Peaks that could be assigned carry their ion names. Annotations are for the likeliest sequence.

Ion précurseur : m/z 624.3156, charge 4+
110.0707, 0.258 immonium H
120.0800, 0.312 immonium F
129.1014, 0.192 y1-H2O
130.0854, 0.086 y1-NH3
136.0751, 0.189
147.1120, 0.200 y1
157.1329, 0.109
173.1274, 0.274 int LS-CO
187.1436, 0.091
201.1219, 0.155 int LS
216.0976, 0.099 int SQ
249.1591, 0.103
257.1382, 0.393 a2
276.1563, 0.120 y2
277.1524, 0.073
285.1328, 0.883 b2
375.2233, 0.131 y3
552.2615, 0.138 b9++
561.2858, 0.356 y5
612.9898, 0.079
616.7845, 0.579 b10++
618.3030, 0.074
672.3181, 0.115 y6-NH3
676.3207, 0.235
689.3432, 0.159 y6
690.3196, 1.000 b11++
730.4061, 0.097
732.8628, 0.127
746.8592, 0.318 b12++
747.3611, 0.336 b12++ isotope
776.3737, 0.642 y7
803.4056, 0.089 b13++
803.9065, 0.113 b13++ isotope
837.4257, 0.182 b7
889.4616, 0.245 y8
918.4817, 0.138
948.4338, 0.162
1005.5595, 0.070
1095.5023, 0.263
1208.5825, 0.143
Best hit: HFPEVVQHEEFILLSQGEVEK
How sure: almost certain
Calculated monoisotopic mass: 2493.2540 Da; Protein: Kelch-like protein 12 (KLHL12, Q53G59); Residues: 161-181; Species: Homo sapiens; Observed mass: 2493.233 Da

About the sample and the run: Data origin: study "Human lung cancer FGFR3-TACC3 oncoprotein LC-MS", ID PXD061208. The biological material was derived from Homo sapiens. Conditions of this sample: strain: A549; material: cell lysate immunoprecipitate; extract: anti-FLAG immunoprecipitation. Peptides were generated by digestion with trypsin. Tandem mass spectra were obtained on Orbitrap Exploris 480 by means of HCD fragmentation.